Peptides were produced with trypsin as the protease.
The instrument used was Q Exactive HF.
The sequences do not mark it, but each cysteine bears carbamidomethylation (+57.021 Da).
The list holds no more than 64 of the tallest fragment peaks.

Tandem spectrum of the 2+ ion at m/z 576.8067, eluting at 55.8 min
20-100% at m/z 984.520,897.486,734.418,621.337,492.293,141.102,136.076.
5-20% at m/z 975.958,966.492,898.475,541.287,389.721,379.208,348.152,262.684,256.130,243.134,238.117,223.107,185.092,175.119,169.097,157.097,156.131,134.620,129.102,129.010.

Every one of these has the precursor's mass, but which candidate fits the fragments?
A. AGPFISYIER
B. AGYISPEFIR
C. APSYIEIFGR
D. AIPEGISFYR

Option C, APSYIEIFGR.

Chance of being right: 99%
Assignments: 984.520 (y8); 621.337 (y5); 734.418 (y6); 141.102 (a2); 897.486 (y7); 136.076 (Y immonium); 492.293 (y4); 169.097 (b2); 379.208 (y3); 541.287 (y9^2); 185.092 (int(PS)); 243.134 (int(IE)); 175.119 (y1); 157.097 (int(PS-28)); 256.130 (b3); 238.117 (b3-18)